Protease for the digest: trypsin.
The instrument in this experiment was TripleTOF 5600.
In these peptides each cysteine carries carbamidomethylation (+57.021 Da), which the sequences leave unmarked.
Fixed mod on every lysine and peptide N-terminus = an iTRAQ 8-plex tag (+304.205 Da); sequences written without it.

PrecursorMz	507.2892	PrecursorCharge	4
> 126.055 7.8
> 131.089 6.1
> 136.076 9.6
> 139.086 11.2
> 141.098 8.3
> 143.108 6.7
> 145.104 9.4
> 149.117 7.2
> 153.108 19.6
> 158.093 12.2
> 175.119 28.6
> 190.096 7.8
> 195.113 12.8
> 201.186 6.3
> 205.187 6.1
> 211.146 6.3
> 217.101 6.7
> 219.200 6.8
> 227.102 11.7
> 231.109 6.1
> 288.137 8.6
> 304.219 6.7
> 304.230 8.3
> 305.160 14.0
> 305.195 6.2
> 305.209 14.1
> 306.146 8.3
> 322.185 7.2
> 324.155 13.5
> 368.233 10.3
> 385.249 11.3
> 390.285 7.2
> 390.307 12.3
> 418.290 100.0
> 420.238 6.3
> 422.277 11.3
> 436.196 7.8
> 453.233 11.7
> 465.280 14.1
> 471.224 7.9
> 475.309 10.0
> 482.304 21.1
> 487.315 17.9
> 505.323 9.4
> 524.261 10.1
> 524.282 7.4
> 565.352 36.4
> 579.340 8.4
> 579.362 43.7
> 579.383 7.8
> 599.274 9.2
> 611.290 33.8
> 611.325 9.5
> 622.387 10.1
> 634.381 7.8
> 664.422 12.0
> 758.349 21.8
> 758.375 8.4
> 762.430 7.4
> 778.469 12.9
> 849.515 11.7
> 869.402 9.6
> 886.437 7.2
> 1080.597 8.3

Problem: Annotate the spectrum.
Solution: 175.119: y1 +R, 385.249: y3 +PL, 482.304: y4 +P, 579.362: y5 +P, 1080.597: y9, 418.290: b1 +L, 565.352: b2 +F, 664.422: b3 +V, 778.469: b5 +GG, 849.515: b6 +A, 158.093: y1-NH3, 368.233: y3-NH3, 465.280: y4-NH3, 390.307: a1, 324.155: internal-PPE, 599.274: internal-PPEFQ, 305.209: whole tag

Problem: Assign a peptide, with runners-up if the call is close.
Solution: LFVGGAPPEFQPPPLR 99%